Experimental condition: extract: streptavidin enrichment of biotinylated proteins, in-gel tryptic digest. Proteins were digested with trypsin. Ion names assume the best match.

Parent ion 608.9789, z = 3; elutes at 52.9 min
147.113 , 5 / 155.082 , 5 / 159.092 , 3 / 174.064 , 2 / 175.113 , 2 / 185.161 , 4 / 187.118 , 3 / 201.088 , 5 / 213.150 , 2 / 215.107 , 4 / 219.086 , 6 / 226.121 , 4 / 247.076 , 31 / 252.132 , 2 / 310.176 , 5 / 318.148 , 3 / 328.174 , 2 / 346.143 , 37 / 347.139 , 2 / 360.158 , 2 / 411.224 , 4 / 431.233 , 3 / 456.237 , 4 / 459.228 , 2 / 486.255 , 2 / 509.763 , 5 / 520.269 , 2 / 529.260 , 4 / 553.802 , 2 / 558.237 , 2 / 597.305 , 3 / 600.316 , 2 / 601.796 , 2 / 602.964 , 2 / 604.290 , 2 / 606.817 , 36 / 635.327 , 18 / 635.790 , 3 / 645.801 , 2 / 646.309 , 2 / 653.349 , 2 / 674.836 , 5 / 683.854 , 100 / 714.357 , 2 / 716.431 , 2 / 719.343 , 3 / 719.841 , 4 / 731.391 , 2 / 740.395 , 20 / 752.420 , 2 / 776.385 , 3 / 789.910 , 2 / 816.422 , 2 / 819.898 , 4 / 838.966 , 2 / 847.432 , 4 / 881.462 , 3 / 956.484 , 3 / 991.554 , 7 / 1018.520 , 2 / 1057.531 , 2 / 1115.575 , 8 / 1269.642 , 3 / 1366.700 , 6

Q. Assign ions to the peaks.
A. y1 = 147.11, internal-PG = 155.08, b2 = 247.08, internal-PGP = 252.13, y2 = 310.18, a3 = 318.15, b3 = 346.14, y3 = 411.22, a4 = 431.23, b4 = 459.23, y8++ = 509.76, y10++ = 606.82, y11++ = 635.33, y5 = 653.35, y12++ = 683.85, y13-H2O++ = 731.39, y13++ = 740.40, y6 = 752.42, y7 = 881.46, y8 = 1018.52, y9 = 1115.58, y11 = 1269.64, y12 = 1366.70

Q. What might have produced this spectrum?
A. MDVLPGPPHEVLETYK, 0.99

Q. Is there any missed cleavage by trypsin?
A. The peptide contains none.

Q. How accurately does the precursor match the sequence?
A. The calculated m/z equals 608.9782; accordingly, the error equals +1.1 ppm.